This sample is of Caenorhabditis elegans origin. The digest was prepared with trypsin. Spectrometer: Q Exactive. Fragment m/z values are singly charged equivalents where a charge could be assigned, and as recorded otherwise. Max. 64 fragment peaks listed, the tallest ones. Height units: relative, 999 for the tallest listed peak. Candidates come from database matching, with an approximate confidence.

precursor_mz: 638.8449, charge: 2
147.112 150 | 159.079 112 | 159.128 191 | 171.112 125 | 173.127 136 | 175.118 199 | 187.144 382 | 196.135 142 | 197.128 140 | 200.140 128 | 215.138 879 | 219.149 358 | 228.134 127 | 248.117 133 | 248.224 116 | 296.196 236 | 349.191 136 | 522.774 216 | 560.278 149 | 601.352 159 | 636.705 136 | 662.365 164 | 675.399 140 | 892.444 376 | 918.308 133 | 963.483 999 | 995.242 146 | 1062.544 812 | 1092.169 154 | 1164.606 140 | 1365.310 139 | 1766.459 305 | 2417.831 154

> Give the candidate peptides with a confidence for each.
LTVATEELAAMK - 99%

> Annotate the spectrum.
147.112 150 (y1) | 159.079 112 (unassigned) | 159.128 191 (unassigned) | 171.112 125 (internal VA) | 173.127 136 (unassigned) | 175.118 199 (unassigned) | 187.144 382 (a2) | 196.135 142 (unassigned) | 197.128 140 (b2-H2O) | 200.140 128 (unassigned) | 215.138 879 (b2) | 219.149 358 (unassigned) | 228.134 127 (unassigned) | 248.117 133 (unassigned) | 248.224 116 (unassigned) | 296.196 236 (b3-H2O) | 349.191 136 (y3) | 522.774 216 (y10-H2O 2+) | 560.278 149 (unassigned) | 601.352 159 (unassigned) | 636.705 136 (unassigned) | 662.365 164 (y6) | 675.399 140 (unassigned) | 892.444 376 (y8) | 918.308 133 (unassigned) | 963.483 999 (y9) | 995.242 146 (unassigned) | 1062.544 812 (y10) | 1092.169 154 (unassigned) | 1164.606 140 (unassigned) | 1365.310 139 (unassigned) | 1766.459 305 (unassigned) | 2417.831 154 (unassigned)

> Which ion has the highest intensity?
Peak at m/z 963.483, assigned y9: the last 9 residues (ATEELAAMK), charge 1+.